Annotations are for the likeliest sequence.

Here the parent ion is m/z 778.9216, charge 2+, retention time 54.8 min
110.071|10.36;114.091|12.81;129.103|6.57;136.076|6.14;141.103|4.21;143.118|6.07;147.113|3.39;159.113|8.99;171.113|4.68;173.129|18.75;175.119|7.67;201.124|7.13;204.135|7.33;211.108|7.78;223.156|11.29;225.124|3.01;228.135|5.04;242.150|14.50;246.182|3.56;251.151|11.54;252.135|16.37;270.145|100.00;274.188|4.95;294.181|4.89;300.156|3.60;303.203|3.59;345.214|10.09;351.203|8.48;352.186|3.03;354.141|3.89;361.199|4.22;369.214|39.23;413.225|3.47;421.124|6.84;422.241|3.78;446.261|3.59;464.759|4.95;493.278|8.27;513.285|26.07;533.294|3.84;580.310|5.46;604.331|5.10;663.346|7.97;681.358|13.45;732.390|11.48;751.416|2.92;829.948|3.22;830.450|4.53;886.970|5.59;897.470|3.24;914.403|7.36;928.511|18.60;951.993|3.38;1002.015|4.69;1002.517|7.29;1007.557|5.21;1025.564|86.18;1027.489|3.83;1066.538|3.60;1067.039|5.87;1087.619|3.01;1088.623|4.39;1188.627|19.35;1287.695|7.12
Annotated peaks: 114.091 a1 | 129.103 y1-18 | 136.076 Y immonium | 147.113 y1 | 228.135 int(QV) | 242.150 a2 | 252.135 b2-18 | 270.145 b2 | 294.181 int(PPV) | 300.156 int(TPT) | 345.214 y3 | 351.203 b3-18 | 352.186 b3-17 | 369.214 b3 | 422.241 int(PPVGA) | 446.261 y4 | 464.759 y10^2 | 493.278 int(PPVGAA) | 513.285 y11^2 | 533.294 y5 | 604.331 y6 | 732.390 y8 | 928.511 y10 | 1007.557 y11-18 | 1025.564 y11 | 1188.627 y12 | 1287.695 y13
Proposed peptide: [+42.0106]-VQVYPPVGAASTPTK
ID confidence: 99%
Competing matches: none found
Molecular formula: C71H113N17O22 | Calculated monoisotopic mass: 1555.8246 Da | Error: +2.6 ppm | Share of listed intensity explained: 66% | Backbone bonds with an ion: 10 of 14 | Precursor neutral mass: 1555.829 Da

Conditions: Biological source: Homo sapiens. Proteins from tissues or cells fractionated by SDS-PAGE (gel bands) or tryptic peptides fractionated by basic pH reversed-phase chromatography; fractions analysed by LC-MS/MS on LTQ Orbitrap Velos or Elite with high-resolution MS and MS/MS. Recorded for this sample: clinical group: histologically normal; time: adult; material: retina; extract: SDS-PAGE gel protein fractionation; method: gel fractionation, LTQ Orbitrap Elite; fraction: 14. Proteolytic enzyme: trypsin. Acquired with HCD fragmentation.